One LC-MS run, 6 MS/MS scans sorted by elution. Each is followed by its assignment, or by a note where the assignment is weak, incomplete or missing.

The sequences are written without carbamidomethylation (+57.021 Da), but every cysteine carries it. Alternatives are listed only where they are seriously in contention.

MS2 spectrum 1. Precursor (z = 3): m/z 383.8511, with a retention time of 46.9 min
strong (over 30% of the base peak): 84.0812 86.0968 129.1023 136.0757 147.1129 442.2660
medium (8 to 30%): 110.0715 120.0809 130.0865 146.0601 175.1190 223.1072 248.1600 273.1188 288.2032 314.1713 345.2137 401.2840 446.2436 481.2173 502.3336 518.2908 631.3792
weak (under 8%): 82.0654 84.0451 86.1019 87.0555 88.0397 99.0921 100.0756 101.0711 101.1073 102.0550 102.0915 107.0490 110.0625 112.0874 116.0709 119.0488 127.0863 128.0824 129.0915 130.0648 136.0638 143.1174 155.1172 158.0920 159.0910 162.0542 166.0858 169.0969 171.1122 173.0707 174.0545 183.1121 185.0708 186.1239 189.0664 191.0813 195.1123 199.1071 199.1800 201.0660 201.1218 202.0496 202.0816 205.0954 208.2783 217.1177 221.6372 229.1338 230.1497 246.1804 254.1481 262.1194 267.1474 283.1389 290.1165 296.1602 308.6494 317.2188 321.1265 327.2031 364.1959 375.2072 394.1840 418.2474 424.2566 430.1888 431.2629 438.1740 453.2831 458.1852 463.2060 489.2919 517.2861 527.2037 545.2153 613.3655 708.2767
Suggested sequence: [+42.0106]-MFHSYPPTK 85%
Fragment assignments: [(84.0812, "immonium K-NH3"), (101.1073, "immonium K"), (110.0715, "immonium H"), (116.0709, "y2-NH3 2+"), (120.0809, "immonium F"), (129.1023, "y1-H2O"), (130.0865, "y1-NH3"), (136.0757, "immonium Y"), (147.1129, "y1"), (221.6372, "y4 2+"), (230.1497, "y2-H2O"), (248.1600, "y2"), (296.1602, "int PPT"), (321.1265, "b2"), (327.2031, "y3-H2O"), (345.2137, "y3"), (424.2566, "y4-H2O"), (430.1888, "a3"), (442.2660, "y4"), (458.1852, "b3"), (527.2037, "b4-H2O"), (545.2153, "b4"), (708.2767, "b5")]

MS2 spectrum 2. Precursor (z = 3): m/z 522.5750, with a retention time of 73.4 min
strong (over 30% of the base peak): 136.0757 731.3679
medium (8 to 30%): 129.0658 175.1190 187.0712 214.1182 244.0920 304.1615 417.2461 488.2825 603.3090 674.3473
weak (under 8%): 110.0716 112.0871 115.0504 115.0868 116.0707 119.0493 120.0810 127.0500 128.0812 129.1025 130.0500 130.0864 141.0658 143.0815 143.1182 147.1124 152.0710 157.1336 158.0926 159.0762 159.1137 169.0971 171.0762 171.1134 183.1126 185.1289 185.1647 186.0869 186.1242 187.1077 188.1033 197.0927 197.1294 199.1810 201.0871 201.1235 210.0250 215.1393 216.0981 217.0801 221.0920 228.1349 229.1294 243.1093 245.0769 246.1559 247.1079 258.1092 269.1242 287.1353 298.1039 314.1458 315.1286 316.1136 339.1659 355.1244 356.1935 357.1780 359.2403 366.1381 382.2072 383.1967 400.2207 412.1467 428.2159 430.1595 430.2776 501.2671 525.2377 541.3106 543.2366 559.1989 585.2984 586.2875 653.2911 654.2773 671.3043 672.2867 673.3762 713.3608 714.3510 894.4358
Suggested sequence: IGGQ[+0.9840]ADEYGADALER 95%
Fragment assignments: [(112.0871, "immonium R-NH3"), (115.0504, "int GG"), (129.0658, "int GA"), (136.0757, "immonium Y"), (143.1182, "a2"), (157.1336, "int AL-CO"), (158.0926, "y1-NH3"), (159.0762, "int GQ[+0.9840]-CO"), (171.1134, "b2"), (175.1190, "y1"), (185.1289, "int AL"), (187.0712, "int GQ[+0.9840]"), (201.0871, "int Q[+0.9840]A"), (217.0801, "int DE-CO"), (221.0920, "int YG"), (228.1349, "b3"), (244.0920, "int GGQ[+0.9840]"), (245.0769, "int DE"), (258.1092, "int GQ[+0.9840]A"), (287.1353, "y2-NH3"), (304.1615, "y2"), (315.1286, "int GGQ[+0.9840]A"), (316.1136, "int Q[+0.9840]AD"), (339.1659, "b4-H2O"), (357.1780, "b4"), (400.2207, "y3-NH3"), (417.2461, "y3"), (428.2159, "b5"), (488.2825, "y4"), (525.2377, "b6-H2O"), (543.2366, "b6"), (585.2984, "y5-H2O"), (586.2875, "y5-NH3"), (603.3090, "y5"), (654.2773, "b7-H2O"), (672.2867, "b7"), (674.3473, "y6"), (713.3608, "y7-H2O"), (714.3510, "y7-NH3"), (731.3679, "y7"), (894.4358, "y8")]

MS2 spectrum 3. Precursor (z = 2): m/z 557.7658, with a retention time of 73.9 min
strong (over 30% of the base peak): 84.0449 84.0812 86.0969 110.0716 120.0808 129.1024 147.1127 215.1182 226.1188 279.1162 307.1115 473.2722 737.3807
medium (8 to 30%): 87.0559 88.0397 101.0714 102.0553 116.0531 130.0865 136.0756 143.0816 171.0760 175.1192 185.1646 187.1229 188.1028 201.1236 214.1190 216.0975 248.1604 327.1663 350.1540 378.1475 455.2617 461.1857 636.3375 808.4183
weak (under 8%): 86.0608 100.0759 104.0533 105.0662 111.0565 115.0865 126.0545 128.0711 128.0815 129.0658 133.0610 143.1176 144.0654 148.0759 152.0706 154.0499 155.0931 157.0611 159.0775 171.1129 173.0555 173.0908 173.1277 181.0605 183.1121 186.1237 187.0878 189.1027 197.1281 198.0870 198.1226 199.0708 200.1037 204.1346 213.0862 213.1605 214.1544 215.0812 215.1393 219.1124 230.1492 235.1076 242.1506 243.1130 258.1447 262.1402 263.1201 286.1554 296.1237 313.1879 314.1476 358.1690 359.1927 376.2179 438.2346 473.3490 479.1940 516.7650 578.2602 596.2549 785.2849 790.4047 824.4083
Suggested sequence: [+27.9949]-MFATYPQTK 90%
Fragment assignments: [(84.0449, "immonium Q-NH3"), (84.0812, "immonium K-NH3"), (101.0714, "immonium Q"), (104.0533, "immonium M"), (120.0808, "immonium F"), (129.1024, "y1-H2O"), (130.0865, "y1-NH3"), (136.0756, "immonium Y"), (147.1127, "y1"), (173.0908, "int AT"), (198.1226, "int PQ-CO"), (219.1124, "int FA"), (226.1188, "int PQ"), (230.1492, "y2-H2O"), (248.1604, "y2"), (279.1162, "a2"), (307.1115, "b2"), (327.1663, "int PQT"), (350.1540, "a3"), (359.1927, "y3-NH3"), (376.2179, "y3"), (378.1475, "b3"), (455.2617, "y4-H2O"), (461.1857, "b4-H2O"), (473.2722, "y4"), (479.1940, "b4"), (636.3375, "y5"), (737.3807, "y6"), (790.4047, "y7-H2O"), (808.4183, "y7")]

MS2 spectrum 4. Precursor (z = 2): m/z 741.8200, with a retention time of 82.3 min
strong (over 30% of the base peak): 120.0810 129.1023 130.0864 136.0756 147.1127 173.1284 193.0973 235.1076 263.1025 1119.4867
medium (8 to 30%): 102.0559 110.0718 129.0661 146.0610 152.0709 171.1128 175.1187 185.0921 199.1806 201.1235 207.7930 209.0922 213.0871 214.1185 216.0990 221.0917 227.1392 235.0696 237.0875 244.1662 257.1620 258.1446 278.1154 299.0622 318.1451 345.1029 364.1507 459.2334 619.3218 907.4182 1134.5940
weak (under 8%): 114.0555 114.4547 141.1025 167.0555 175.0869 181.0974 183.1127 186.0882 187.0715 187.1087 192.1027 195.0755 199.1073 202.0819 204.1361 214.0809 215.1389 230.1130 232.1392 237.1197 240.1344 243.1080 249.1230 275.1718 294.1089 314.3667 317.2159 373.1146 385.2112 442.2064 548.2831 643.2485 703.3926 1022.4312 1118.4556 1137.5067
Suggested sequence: DFTPDCQAAW[+15.9949]QK 75%
Fragment assignments: [(120.0810, "immonium F"), (129.1023, "y1-H2O"), (130.0864, "y1-NH3"), (147.1127, "y1"), (235.1076, "a2"), (257.1620, "y2-H2O"), (258.1446, "y2-NH3"), (263.1025, "b2"), (275.1718, "y2"), (364.1507, "b3"), (459.2334, "y3-H2O"), (548.2831, "y4"), (619.3218, "y5"), (643.2485, "int PDCQAA"), (907.4182, "y7"), (1022.4312, "y8"), (1119.4867, "y9")]

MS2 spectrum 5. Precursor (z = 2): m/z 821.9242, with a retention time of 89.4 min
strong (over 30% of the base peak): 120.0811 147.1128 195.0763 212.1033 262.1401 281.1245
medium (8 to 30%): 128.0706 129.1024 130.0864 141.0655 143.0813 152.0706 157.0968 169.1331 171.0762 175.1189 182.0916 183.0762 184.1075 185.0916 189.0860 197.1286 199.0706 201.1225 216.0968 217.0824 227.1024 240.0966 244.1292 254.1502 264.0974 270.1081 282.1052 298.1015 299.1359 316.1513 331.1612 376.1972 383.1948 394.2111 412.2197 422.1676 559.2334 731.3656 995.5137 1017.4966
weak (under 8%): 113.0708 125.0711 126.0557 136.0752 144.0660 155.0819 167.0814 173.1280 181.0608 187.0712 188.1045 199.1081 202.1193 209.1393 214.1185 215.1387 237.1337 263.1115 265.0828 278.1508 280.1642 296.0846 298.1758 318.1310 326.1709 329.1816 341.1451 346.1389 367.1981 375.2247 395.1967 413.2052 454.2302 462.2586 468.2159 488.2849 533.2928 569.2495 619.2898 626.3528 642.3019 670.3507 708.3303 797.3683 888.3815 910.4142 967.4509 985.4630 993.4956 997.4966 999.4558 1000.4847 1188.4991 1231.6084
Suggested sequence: NPSLLTPEVHASLDK + a sodium ion in place of a proton (+21.982 Da) (site open) 90%
Fragment assignments: [(129.1024, "y1-H2O"), (130.0864, "y1-NH3"), (147.1128, "y1"), (184.1075, "a2"), (195.0763, "b2-NH3"), (212.1033, "b2"), (244.1292, "y2-H2O"), (262.1401, "y2"), (280.1642, "int PSL-H2O"), (281.1245, "b3-H2O"), (282.1052, "b3-NH3"), (298.1758, "int PSL"), (299.1359, "b3"), (316.1513, "int SLD"), (375.2247, "y3"), (394.2111, "b4-H2O"), (395.1967, "b4-NH3"), (412.2197, "b4"), (462.2586, "y4"), (533.2928, "y5"), (626.3528, "b6"), (670.3507, "y6"), (1017.4966, "y9")]

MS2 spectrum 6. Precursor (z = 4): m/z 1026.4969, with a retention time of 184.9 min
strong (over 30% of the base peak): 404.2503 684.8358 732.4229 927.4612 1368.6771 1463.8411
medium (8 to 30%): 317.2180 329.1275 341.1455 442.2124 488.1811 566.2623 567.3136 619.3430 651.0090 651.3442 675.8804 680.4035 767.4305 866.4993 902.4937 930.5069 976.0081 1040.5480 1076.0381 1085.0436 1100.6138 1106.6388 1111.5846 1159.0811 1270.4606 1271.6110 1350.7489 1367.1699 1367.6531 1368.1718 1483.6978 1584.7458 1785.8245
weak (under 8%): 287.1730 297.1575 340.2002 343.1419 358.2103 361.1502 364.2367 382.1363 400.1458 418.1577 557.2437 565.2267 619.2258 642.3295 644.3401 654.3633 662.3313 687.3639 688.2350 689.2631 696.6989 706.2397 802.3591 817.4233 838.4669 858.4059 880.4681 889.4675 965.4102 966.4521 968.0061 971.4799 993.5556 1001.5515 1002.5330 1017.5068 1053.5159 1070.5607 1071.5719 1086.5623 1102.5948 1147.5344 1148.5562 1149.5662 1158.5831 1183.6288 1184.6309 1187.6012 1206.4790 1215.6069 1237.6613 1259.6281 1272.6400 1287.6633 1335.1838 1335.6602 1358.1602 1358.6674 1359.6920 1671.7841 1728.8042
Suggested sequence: ATGKPAQYIAVHIIPDQM[+15.9949]MSFGGSTDPCALCSLYSIGK selected as M+2 85%; or ATGKPAQYIAVHIIPDQMM[+15.9949]SFGGSTDPCALCSLYSIGK selected as M+2 15%
Fragment assignments (best match): [(287.1730, "int TGK"), (297.1575, "int PAQ"), (317.2180, "y3"), (329.1275, "int PCA"), (340.2002, "b4-H2O"), (341.1455, "int PDQ"), (358.2103, "b4"), (364.2367, "int HII"), (404.2503, "y4"), (442.2124, "int PCAL"), (488.1811, "int PDQM[+15.9949]"), (567.3136, "y5"), (619.2258, "int PDQM[+15.9949]M"), (619.3430, "b12 2+"), (644.3401, "int PAQYIA"), (651.0090, "b18 3+"), (651.3442, "b18 3+ isotope"), (654.3633, "b7"), (675.8804, "b13 2+"), (680.4035, "y6"), (684.8358, "y12 2+"), (732.4229, "b14 2+"), (767.4305, "y7"), (817.4233, "b8"), (838.4669, "b16 2+"), (902.4937, "b17 2+"), (927.4612, "y8"), (930.5069, "b9"), (976.0081, "b18 2+"), (1001.5515, "b10"), (1040.5480, "y9"), (1076.0381, "b20-H2O 2+"), (1085.0436, "b20 2+"), (1100.6138, "b11"), (1111.5846, "y10"), (1149.5662, "b21-H2O 2+"), (1158.5831, "b21 2+"), (1159.0811, "b21 2+ isotope"), (1215.6069, "b23 2+"), (1237.6613, "b12"), (1271.6110, "y11"), (1350.7489, "b13"), (1358.1602, "b26-H2O 2+"), (1358.6674, "b26-NH3 2+"), (1367.1699, "b26 2+"), (1367.6531, "p 3+"), (1368.6771, "y12"), (1463.8411, "b14"), (1483.6978, "y13"), (1584.7458, "y14"), (1671.7841, "y15"), (1728.8042, "y16"), (1785.8245, "y17")]

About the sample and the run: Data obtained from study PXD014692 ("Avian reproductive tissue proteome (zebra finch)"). The material is from Taeniopygia guttata. Gonads dounced in RIPA buffer, 150 µg protein run on NuPAGE gel, 4 molecular-weight fractions per sample, in-gel trypsin digestion, StageTip desalting; EASY-nLC 1200 C18 215-min gradient, Q Exactive HF Top20 DDA, MaxQuant LFQ. Experimental condition: run type: fraction series; extract: RIPA buffer protein extract, SDS-PAGE in-gel tryptic digest. Digestion of the proteins employed trypsin. Note that fragmentation was by HCD.